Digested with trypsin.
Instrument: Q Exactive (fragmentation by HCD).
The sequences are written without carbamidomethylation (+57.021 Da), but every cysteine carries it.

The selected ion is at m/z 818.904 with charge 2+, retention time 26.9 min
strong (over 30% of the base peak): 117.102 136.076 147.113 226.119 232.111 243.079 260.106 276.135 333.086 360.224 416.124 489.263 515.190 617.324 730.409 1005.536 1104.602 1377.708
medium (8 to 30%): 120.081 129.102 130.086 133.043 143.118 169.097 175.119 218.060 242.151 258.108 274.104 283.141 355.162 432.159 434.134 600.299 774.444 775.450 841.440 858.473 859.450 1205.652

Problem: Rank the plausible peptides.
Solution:
#1 VCGDTVFQLQENVK (secure)

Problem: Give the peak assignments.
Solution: 120.081 (imm. F), 129.102 (y1-18), 130.086 (y1-17), 133.043 (imm. C(cam)), 147.113 (y1), 218.060 (internal CG), 232.111 (a2), 242.151 (internal QL), 258.108 (internal QE), 260.106 (b2), 274.104 (internal GDT), 276.135 (internal FQ), 333.086 (internal CGD), 360.224 (y3), 432.159 (b4), 434.134 (internal CGDT), 489.263 (y4), 515.190 (b5-18), 600.299 (y5-17), 617.324 (y5), 730.409 (y6), 841.440 (y7-17), 858.473 (y7), 1005.536 (y8), 1104.602 (y9), 1205.652 (y10), 1377.708 (y12)

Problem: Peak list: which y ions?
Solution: y1, y3, y4, y5, y6, y7, y8, y9, y10 and y12.

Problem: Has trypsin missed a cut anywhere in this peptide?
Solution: No missed sites.

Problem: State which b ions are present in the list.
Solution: b2 and b4.